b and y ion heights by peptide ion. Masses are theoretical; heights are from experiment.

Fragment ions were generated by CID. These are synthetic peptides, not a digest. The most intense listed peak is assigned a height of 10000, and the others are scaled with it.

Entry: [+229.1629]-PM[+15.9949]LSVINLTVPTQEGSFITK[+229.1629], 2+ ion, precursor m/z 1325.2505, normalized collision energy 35
(376.276, 484) [y1]
(474.258, 484) [b2]
(477.323, 1451) [y2]
(587.342, 484) [b3]
(590.407, 968) [y3]
(674.374, 1129) [b4]
(737.476, 968) [y4]
(773.443, 2097) [b5]
(824.508, 1290) [y5]
(825.469, 645) [y13^2]
(881.529, 2581) [y6]
(882.491, 2419) [y14^2]
(886.527, 2581) [b6]
(939.033, 968) [y15^2]
(988.567, 323) [y16^2]
(1000.570, 1774) [b7]
(1010.572, 1451) [y7]
(1032.083, 323) [y17^2]
(1088.625, 161) [y18^2]
(1113.654, 3386) [b8]
(1138.631, 1129) [y8]
(1162.143, 323) [y19^2]
(1214.702, 2742) [b9]
(1239.678, 1129) [y9]
(1336.731, 10000) [y10]
(1435.799, 2258) [y11]
(1536.847, 2419) [y12]
(1649.931, 968) [y13]
(1763.974, 1451) [y14]
(1768.972, 161) [b14]
(1877.058, 645) [y15]
(1976.127, 161) [y16]

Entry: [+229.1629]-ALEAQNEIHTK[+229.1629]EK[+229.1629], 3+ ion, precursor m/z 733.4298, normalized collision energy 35
(301.207, 1666) [b1]
(376.276, 3809) [y1]
(414.291, 1428) [b2]
(431.792, 1428) [y3^2]
(482.316, 3096) [y4^2]
(505.318, 2380) [y2]
(543.334, 5000) [b3]
(550.845, 6904) [y5^2]
(607.387, 8335) [y6^2]
(614.371, 2380) [b4]
(618.333, 1666) [b9^2]
(668.857, 2380) [b10^2]
(671.908, 1666) [y7^2]
(742.430, 2380) [b5]
(792.959, 714) [y9^2]
(828.478, 5713) [y10^2]
(847.486, 2380) [b11^2]
(856.473, 1428) [b6]
(862.576, 2856) [y3]
(892.999, 1904) [y11^2]
(912.007, 3572) [b12^2]
(949.541, 3333) [y12^2]
(963.624, 4761) [y4]
(985.515, 10000) [b7]
(1098.599, 3809) [b8]
(1100.683, 3096) [y5]
(1213.767, 476) [y6]
(1235.658, 1428) [b9]
(1336.706, 238) [b10]

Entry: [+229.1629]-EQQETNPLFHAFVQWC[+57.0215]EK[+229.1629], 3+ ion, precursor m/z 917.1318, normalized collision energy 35
(359.213, 597) [b1]
(376.276, 2090) [y1]
(487.271, 597) [b2]
(490.247, 298) [y5^2]
(505.318, 448) [y2]
(539.781, 149) [y6^2]
(615.330, 597) [b3]
(648.834, 298) [y8^2]
(665.349, 1493) [y3]
(717.364, 895) [y9^2]
(727.367, 3284) [b10^2]
(744.373, 746) [b4]
(762.886, 3730) [b11^2]
(790.898, 746) [y10^2]
(836.420, 3284) [b12^2]
(845.420, 1045) [b5]
(847.440, 746) [y11^2]
(851.428, 3582) [y4]
(885.954, 10000) [b13^2]
(895.966, 2537) [y12^2]
(949.984, 2686) [b14^2]
(952.988, 448) [y13^2]
(959.463, 2239) [b6]
(979.487, 2986) [y5]
(1003.511, 746) [y14^2]
(1043.023, 597) [b15^2]
(1056.516, 298) [b7]
(1068.033, 448) [y15^2]
(1078.555, 2090) [y6]
(1123.039, 597) [b16^2]
(1132.062, 448) [y16^2]
(1169.600, 895) [b8]
(1187.560, 1194) [b17^2]
(1196.091, 448) [y17^2]
(1225.624, 2537) [y7]
(1296.661, 2986) [y8]
(1316.668, 2388) [b9]
(1433.720, 746) [y9]
(1580.788, 298) [y10]

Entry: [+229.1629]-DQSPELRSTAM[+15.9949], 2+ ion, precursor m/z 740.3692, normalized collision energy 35
(345.197, 4546) [b1]
(473.256, 1818) [b2]
(528.288, 2727) [b7^2]
(560.288, 1818) [b3]
(622.328, 1818) [b9^2]
(657.846, 6362) [b10^2]
(694.355, 5454) [y6]
(786.383, 10000) [b5]
(899.467, 909) [b6]
(920.451, 1818) [y8]
(1007.483, 909) [y9]
(1135.541, 1818) [y10]

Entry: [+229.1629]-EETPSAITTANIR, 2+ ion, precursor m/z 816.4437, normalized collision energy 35
(359.213, 1282) [b1]
(402.246, 256) [y3]
(473.283, 513) [y4]
(488.255, 2307) [b2]
(572.820, 256) [y11^2]
(589.303, 2307) [b3]
(675.378, 769) [y6]
(773.388, 1794) [b5]
(788.462, 10000) [y7]
(844.425, 1282) [b6]
(859.500, 256) [y8]
(957.509, 769) [b7]
(1043.584, 3076) [y10]
(1058.557, 513) [b8]
(1144.632, 2307) [y11]
(1159.604, 513) [b9]
(1230.641, 256) [b10]
(1273.675, 1282) [y12]
(1344.684, 513) [b11]
(1457.769, 769) [b12]

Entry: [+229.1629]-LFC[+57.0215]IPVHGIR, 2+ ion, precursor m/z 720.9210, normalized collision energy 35
(288.203, 200) [y2]
(343.254, 4299) [b1]
(345.224, 900) [y3]
(476.263, 200) [y8^2]
(482.283, 2700) [y4]
(490.323, 2800) [b2]
(548.812, 2800) [b7^2]
(549.797, 500) [y9^2]
(577.323, 6602) [b8^2]
(581.352, 300) [y5]
(633.865, 1801) [b9^2]
(650.353, 6001) [b3]
(678.405, 10000) [y6]
(763.437, 6602) [b4]
(791.489, 2500) [y7]
(860.490, 900) [b5]
(951.519, 5298) [y8]
(959.559, 6802) [b6]
(1096.617, 1200) [b7]
(1098.588, 9902) [y9]
(1153.639, 800) [b8]
(1266.723, 1801) [b9]

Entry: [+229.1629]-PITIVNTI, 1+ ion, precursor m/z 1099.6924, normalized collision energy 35
(440.307, 1801) [b2]
(541.355, 3000) [b3]
(654.439, 5400) [b4]
(753.507, 7598) [b5]
(867.550, 7002) [b6]
(968.598, 10000) [b7]

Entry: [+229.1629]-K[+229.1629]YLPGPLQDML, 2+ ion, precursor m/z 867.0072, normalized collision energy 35
(509.328, 300) [b5^2]
(557.855, 100) [b6^2]
(587.428, 700) [b1]
(614.397, 900) [b7^2]
(678.426, 1700) [b8^2]
(716.365, 400) [y6]
(735.940, 10000) [b9^2]
(750.491, 2800) [b2]
(773.386, 300) [y7]
(801.460, 5098) [b10^2]
(870.439, 100) [y8]
(960.628, 100) [b4]
(983.523, 300) [y9]
(1017.650, 700) [b5]
(1227.786, 300) [b7]

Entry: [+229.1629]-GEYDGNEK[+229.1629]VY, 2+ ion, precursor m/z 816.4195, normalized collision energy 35
(287.192, 300) [b1]
(416.234, 1200) [b2]
(579.298, 600) [b3]
(638.407, 2000) [y3]
(676.348, 7598) [b8^2]
(694.325, 10000) [b4]
(725.883, 8101) [b9^2]
(751.346, 200) [b5]
(767.450, 400) [y4]
(865.389, 600) [b6]
(881.493, 200) [y5]
(938.514, 8398) [y6]
(994.432, 1600) [b7]
(1053.541, 900) [y7]
(1216.605, 1100) [y8]
(1345.647, 200) [y9]

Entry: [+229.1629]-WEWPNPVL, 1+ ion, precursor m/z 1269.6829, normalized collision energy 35
(416.250, 900) [b1]
(539.319, 600) [y5]
(545.292, 5098) [b2]
(725.398, 1200) [y6]
(731.371, 10000) [b3]
(828.424, 600) [b4]
(942.467, 6802) [b5]
(1039.520, 800) [b6]
(1138.588, 7300) [b7]

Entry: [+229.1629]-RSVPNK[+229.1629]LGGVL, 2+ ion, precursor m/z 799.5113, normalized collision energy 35
(231.170, 105) [y2]
(345.213, 211) [y4]
(386.271, 947) [b1]
(458.297, 211) [y5]
(473.303, 632) [b2]
(570.866, 4526) [b6^2]
(572.372, 2842) [b3]
(606.879, 316) [y10^2]
(627.408, 3474) [b7^2]
(655.919, 3894) [b8^2]
(669.424, 3684) [b4]
(684.430, 10000) [b9^2]
(733.964, 9263) [b10^2]
(783.467, 1053) [b5]
(815.555, 632) [y6]
(929.598, 316) [y7]
(1026.651, 5581) [y8]
(1125.719, 1368) [y9]
(1140.725, 211) [b6]
(1212.751, 2316) [y10]
(1253.809, 105) [b7]
(1310.831, 211) [b8]
(1367.852, 632) [b9]

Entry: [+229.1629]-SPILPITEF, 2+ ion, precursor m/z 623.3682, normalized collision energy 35
(295.129, 238) [y2]
(317.202, 476) [b1]
(396.177, 1904) [y3]
(414.255, 238) [b2]
(509.261, 714) [y4]
(527.339, 3571) [b3]
(606.313, 10000) [y5]
(640.423, 10000) [b4]
(719.397, 1429) [y6]
(850.560, 4049) [b6]
(929.534, 714) [y8]
(951.608, 1667) [b7]
(1080.650, 952) [b8]

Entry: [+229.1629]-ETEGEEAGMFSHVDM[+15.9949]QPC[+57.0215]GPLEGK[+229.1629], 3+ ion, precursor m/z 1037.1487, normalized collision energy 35
(359.213, 274) [b1]
(376.276, 1233) [y1]
(433.297, 1233) [y2]
(460.260, 274) [b2]
(543.794, 685) [y8^2]
(562.340, 685) [y3]
(589.303, 822) [b3]
(607.824, 137) [y9^2]
(646.325, 411) [b4]
(675.424, 411) [y4]
(681.341, 274) [y10^2]
(738.855, 137) [y11^2]
(767.838, 2054) [b12^2]
(772.477, 2192) [y5]
(775.367, 1096) [b5]
(788.389, 274) [y12^2]
(817.372, 3289) [b13^2]
(829.498, 2329) [y6]
(856.919, 1506) [y13^2]
(874.885, 6304) [b14^2]
(900.435, 822) [y14^2]
(904.410, 1644) [b6]
(948.403, 2739) [b15^2]
(973.969, 7534) [y15^2]
(975.447, 2054) [b7]
(989.529, 1233) [y7]
(1012.432, 5068) [b16^2]
(1060.959, 548) [b17^2]
(1068.000, 685) [y17^2]
(1086.582, 10000) [y8]
(1103.518, 822) [y18^2]
(1140.974, 822) [b18^2]
(1163.509, 1918) [b9]
(1168.040, 274) [y19^2]
(1169.485, 822) [b19^2]
(1214.640, 959) [y9]
(1218.011, 548) [b20^2]
(1232.561, 137) [y20^2]
(1261.072, 411) [y21^2]
(1274.553, 548) [b21^2]
(1310.577, 1506) [b10]
(1325.593, 548) [y22^2]
(1339.074, 685) [b22^2]
(1361.675, 1096) [y10]
(1367.585, 548) [b23^2]
(1376.117, 274) [y23^2]
(1397.609, 1781) [b11]
(1476.702, 1781) [y11]
(1534.668, 274) [b12]
(1575.771, 548) [y12]
(1633.737, 137) [b13]
(1748.764, 137) [b14]